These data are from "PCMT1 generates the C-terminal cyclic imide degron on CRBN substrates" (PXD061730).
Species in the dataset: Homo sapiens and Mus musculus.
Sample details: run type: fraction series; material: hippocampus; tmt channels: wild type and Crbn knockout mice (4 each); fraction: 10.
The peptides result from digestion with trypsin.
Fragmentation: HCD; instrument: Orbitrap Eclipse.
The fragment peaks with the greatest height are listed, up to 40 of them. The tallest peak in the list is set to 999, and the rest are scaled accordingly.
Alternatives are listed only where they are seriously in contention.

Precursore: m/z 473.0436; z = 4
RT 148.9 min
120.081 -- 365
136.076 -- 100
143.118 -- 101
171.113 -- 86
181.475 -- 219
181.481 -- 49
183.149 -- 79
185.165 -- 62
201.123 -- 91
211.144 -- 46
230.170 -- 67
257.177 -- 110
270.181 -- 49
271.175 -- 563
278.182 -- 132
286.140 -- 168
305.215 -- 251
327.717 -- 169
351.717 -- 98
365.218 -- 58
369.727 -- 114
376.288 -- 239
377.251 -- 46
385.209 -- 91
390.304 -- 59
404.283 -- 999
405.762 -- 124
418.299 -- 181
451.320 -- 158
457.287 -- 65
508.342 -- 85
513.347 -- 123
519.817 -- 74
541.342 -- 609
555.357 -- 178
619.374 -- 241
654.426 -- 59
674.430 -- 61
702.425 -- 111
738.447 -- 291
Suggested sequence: [+304.2071]-VHLVGIDIFT[-18.0106]GK[+304.2071]
Confidence: 85%
Other contenders: other (15%)
Mods: a TMTpro tag on the N-terminus, dehydration on T10 and a TMTpro tag on K12
Elemental formula: C77[13C]14H147N17[15N]4O21
Precursor mass error: +1.1 ppm
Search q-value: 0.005
Precursor neutral mass: 1888.145 Da
Residues whose order the peaks leave open: I6-D7, F9-T10
Fragment annotation:
* 120.081 = Imm-F
* 143.118 = int(GI-CO)
* 171.113 = int(GI)
* 270.181 = int(LVG)
* 271.175 = b2²⁺
* 286.140 = int(GID)
* 305.215 = whole tag
* 327.717 = b3²⁺
* 369.727 = y4²⁺
* 376.288 = a1
* 377.251 = b4²⁺
* 385.209 = int(VGID)
* 404.283 = b1
* 405.762 = b5²⁺
* 451.320 = y1
* 508.342 = y2
* 513.347 = a2
* 519.817 = b7²⁺
* 541.342 = b2
* 654.426 = b3
* 738.447 = y4